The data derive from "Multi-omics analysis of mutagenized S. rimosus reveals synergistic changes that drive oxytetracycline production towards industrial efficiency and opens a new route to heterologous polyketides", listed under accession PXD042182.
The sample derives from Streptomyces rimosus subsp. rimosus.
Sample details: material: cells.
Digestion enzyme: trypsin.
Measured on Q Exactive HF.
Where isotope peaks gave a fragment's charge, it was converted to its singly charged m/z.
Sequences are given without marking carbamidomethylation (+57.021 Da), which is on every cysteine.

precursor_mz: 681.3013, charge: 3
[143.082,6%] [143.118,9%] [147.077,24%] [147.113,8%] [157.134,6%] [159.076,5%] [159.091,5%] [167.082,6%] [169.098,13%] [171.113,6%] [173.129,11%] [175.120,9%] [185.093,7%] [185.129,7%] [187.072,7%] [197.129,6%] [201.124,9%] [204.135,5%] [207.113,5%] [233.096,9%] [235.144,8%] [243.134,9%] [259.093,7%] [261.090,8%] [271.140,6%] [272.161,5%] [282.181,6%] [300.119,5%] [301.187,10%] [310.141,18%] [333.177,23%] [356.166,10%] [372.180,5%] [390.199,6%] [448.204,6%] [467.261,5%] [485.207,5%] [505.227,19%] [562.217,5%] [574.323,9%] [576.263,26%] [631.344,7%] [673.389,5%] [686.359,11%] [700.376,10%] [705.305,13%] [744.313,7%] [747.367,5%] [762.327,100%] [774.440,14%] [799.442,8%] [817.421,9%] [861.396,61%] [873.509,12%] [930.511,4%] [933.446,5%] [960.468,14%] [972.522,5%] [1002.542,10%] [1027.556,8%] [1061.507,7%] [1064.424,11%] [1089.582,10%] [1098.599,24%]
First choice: EMLEEEGYTVVGEAGDGEK 99%
Mods: none | Calculated mass: 2040.8834 Da | Matched intensity: 52% | Cleavages seen: 11 of 18 | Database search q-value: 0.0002 | Precursor neutral mass: 2040.882 Da | Residues the ladder does not order: E1-M2, L3-Y8, G17-E18
Peaks accounted for: 147.113 -> y1; 159.076 -> internal EG-28; 173.129 -> internal TV-28; 187.072 -> internal EG; 201.124 -> internal TV; 233.096 -> a2; 243.134 -> internal LE; 259.093 -> internal EE; 261.090 -> b2; 333.177 -> y3; 356.166 -> b3-18; 372.180 -> internal LEE; 448.204 -> y4; 485.207 -> b4-18; 505.227 -> y5; 576.263 -> y6; 705.305 -> y7; 744.313 -> y8-18; 762.327 -> y8; 861.396 -> y9; 960.468 -> y10; 1061.507 -> y11; 1064.424 -> b9-18